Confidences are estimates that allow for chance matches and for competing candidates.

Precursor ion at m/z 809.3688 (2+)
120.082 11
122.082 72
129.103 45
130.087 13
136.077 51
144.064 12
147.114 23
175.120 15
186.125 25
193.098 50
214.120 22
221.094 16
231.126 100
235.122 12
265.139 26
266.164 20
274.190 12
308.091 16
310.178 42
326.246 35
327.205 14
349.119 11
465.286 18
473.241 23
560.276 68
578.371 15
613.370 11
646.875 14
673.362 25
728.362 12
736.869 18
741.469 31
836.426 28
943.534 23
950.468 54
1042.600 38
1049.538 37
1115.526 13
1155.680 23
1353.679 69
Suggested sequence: GYSNM[+15.9949]VNYISYYK [99%]
Mods: oxidation on M5; Elemental formula: C74H104N16O23S; Calculated mass: 1616.7181 Da; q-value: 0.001; Measured neutral mass: 1616.723 Da; Specificity: one end was not made by the enzyme; Order not fixed by the main ion series: G1-Y2, S3-M5
Assignments:
120.082 11 ?
122.082 72 ?
129.103 45 y1-H2O
130.087 13 y1-NH3
136.077 51 imm. Y
144.064 12 ?
147.114 23 y1
175.120 15 ?
186.125 25 ?
193.098 50 a2
214.120 22 ?
221.094 16 b2
231.126 100 ?
235.122 12 ?
265.139 26 ?
266.164 20 ?
274.190 12 ?
308.091 16 ?
310.178 42 y2
326.246 35 ?
327.205 14 ?
349.119 11 int SNM[+15.9949]
465.286 18 ?
473.241 23 y3
560.276 68 y4
578.371 15 ?
613.370 11 ?
646.875 14 ?
673.362 25 y5
728.362 12 ?
736.869 18 ?
741.469 31 ?
836.426 28 y6
943.534 23 ?
950.468 54 y7
1042.600 38 ?
1049.538 37 y8
1115.526 13 ?
1155.680 23 ?
1353.679 69 ?

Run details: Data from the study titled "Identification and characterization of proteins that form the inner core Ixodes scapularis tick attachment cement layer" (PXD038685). The study's record names Ixodes scapularis and Oryctolagus cuniculus. The sample: extract: urea protein extract, trypsin digest. The peptides result from digestion with trypsin. Acquisition instrument: Q Exactive HF.